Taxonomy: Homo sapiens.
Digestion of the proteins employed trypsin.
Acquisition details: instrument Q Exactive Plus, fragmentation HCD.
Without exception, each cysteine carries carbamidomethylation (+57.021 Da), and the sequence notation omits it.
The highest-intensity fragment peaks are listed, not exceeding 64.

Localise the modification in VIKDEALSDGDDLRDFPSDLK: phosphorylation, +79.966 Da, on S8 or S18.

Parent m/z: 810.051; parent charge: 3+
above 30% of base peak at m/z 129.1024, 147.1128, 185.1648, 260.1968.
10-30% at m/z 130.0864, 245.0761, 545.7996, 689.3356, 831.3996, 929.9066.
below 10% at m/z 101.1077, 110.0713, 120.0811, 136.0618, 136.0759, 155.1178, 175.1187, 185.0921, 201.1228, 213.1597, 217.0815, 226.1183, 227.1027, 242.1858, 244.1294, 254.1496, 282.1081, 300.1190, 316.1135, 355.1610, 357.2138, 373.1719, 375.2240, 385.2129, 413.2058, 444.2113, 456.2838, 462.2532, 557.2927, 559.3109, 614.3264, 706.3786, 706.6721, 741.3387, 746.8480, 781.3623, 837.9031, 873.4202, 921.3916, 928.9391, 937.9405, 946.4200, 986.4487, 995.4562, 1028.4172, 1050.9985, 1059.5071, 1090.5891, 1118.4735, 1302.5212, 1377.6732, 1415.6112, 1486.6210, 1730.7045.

The evidence from y9++ at 545.7996, y12++ at 689.3356 and y6 at 706.3786 fits S8 and not S18. site: S8 | peptide: VIKDEALS(ph)DGDDLRDFPSDLK.

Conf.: secure
Labelled peaks:
101.1077 K immonium
120.0811 F immonium
129.1024 y1-H2O
130.0864 y1-NH3
147.1128 y1
185.0921 PS internal
185.1648 a2
213.1597 b2
217.0815 DE-CO internal
242.1858 y2-H2O
244.1294 KD internal
245.0761 DE internal
260.1968 y2
282.1081 PSD-H2O internal
300.1190 PSD internal
316.1135 DEA internal
355.1610 KDE-H2O internal
357.2138 y3-H2O
373.1719 KDE internal
375.2240 y3
413.2058 PSDL internal
444.2113 KDEA internal
456.2838 b4
462.2532 y4
545.7996 y9++
559.3109 y5
689.3356 y12++
706.3786 y6
746.8480 y13++
781.3623 y14-H3PO4++
837.9031 y15-H3PO4++
873.4202 y16-H3PO4++
937.9405 y17-H3PO4++
995.4562 y18-H3PO4++
1059.5071 y19-H3PO4++
1090.5891 y9
1377.6732 y12